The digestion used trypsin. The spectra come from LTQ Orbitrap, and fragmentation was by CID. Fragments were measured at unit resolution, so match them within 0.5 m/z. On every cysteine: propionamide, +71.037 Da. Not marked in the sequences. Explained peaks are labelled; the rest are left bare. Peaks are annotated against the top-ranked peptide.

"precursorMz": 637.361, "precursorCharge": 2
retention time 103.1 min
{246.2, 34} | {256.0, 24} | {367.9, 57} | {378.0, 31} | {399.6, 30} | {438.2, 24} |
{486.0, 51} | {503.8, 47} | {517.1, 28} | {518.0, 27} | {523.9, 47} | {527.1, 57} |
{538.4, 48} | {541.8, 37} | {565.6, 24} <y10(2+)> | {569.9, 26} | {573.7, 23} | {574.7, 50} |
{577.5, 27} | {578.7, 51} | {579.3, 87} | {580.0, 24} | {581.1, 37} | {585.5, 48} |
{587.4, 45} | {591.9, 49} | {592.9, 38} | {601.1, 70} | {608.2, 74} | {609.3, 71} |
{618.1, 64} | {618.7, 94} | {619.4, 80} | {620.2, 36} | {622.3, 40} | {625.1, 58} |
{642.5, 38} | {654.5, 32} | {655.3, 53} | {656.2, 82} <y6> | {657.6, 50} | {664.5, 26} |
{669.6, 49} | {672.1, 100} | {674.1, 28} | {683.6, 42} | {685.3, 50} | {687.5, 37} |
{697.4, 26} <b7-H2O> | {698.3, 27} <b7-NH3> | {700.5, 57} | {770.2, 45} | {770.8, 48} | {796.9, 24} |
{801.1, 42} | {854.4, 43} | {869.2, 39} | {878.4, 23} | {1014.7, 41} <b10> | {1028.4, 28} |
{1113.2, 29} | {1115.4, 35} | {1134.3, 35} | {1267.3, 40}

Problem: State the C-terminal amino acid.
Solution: The residue is lysine (K).

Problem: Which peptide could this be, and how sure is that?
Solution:
1) GSFIVNPEGIIK (99%)

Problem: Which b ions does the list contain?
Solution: b10.

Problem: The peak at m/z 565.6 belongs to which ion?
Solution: That's y10(2+) at m/z 565.6, in other words the last 10 residues (FIVNPEGIIK), charge 2+.